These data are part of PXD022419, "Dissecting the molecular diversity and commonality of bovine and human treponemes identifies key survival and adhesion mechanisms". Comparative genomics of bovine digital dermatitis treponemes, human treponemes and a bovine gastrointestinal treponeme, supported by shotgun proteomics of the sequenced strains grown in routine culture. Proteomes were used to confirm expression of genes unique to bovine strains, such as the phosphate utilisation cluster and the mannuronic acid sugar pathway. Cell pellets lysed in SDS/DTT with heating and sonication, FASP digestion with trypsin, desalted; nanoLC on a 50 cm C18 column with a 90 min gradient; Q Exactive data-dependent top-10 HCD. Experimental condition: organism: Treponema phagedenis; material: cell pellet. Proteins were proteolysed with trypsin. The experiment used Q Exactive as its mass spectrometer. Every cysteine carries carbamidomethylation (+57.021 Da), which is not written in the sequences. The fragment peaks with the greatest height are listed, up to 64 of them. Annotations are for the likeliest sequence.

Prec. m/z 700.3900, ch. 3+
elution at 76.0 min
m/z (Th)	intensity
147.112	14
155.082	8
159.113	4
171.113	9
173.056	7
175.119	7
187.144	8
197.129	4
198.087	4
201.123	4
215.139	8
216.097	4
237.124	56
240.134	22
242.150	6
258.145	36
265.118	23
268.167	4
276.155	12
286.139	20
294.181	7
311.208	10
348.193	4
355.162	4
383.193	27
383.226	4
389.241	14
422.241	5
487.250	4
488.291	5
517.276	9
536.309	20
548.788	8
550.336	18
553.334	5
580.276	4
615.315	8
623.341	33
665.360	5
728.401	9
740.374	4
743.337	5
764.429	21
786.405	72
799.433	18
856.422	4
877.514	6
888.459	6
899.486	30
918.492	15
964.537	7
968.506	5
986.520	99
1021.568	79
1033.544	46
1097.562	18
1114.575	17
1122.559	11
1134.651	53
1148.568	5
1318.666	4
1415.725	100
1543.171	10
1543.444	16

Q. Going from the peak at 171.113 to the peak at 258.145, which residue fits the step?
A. Observed difference: 87.032. Matching residue: serine (S). Residue mass: 87.032.

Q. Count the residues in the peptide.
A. Its length is 20 residues.

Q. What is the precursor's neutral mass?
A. The neutral mass is 2098.148 Da, from (m/z − 1.00728) × 3.

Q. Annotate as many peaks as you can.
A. y1 +K at 147.11; y2 +F at 294.18; y5 +SAY at 615.32; y6 +L at 728.40; y7 +A at 799.43; y9 +PH at 1033.54; y9++ at 517.28; y10 +D at 1148.57; y12 +GI at 1318.67; y13 +P at 1415.73; b2 +LG at 171.11; b3 +S at 258.15; y8-H2O at 918.49; b3-H2O at 240.13; b6-H2O at 553.33; internal-IPG at 268.17; internal-PGID at 383.19

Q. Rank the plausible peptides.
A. LGSVLTIPGIDPHALSAYFK
Confidence: very high, 99%
Likely co-fragmented peptide: DGLQSIYSFLEK [z=2] - b2 at 173.06; y2 at 276.16; b3 at 286.14; y3 at 389.24; y4 at 536.31; y5 at 623.34; y6 at 786.41; y7 at 899.49; y8 at 986.52; y9 at 1114.58